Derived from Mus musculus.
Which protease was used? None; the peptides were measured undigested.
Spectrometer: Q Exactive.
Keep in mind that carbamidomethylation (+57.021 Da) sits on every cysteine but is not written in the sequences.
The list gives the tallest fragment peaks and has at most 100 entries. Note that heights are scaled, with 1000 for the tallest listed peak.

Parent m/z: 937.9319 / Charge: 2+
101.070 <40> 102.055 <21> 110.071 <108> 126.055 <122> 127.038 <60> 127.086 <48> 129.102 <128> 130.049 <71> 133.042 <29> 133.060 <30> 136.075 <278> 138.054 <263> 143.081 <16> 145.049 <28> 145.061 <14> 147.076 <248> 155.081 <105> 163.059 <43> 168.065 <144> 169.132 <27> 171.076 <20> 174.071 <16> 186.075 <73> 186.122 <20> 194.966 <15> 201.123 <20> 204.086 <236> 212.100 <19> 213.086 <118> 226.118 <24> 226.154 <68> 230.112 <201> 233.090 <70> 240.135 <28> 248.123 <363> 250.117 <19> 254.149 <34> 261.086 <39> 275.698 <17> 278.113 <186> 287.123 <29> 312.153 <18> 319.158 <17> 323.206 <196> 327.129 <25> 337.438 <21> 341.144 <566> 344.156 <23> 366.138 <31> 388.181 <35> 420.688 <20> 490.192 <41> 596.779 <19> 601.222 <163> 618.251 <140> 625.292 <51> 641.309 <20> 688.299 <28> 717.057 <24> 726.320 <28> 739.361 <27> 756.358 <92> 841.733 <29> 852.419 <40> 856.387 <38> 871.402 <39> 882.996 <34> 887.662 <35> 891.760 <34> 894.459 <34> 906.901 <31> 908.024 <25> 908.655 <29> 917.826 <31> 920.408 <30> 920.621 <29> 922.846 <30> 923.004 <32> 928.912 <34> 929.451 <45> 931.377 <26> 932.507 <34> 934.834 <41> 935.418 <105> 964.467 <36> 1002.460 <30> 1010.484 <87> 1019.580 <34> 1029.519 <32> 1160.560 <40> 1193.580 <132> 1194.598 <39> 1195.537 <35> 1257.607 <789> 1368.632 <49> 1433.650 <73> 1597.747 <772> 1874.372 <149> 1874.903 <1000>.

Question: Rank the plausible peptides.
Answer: YNPDQPPKPGM[Oxidation]IDSATQ (0.95)

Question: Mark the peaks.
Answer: y12 at 1257.607, y15 at 1597.747, internal PDQ at 341.144, y2 at 248.123, immonium Y at 136.075, y1 at 147.076, y2-H2O at 230.112, internal PPK at 323.206, b2 at 278.113, b5-NH3 at 601.222, b5 at 618.251, internal PD at 213.086, y9 at 935.418, internal PG at 155.081, y1-NH3 at 130.049, internal PK at 226.154, y13-NH3 at 1368.632, internal PG-CO at 127.086, b4 at 490.192, y11 at 1160.560, immonium Q at 101.070, b2-NH3 at 261.086, y16 2+ at 856.387, y4-H2O at 388.181, precursor-H2O 2+ at 928.912, internal NPD at 327.129, internal QP at 226.118, internal NP at 212.100, a2 at 250.117, y3 at 319.158

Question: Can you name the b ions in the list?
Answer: b2, b4 and b5.

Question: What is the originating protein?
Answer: Fibrinogen gamma chain (Fgg, Q8VCM7), residues 93 to 109.

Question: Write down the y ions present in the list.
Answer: y1, y2, y3, y9, y11, y12, y15 and y16.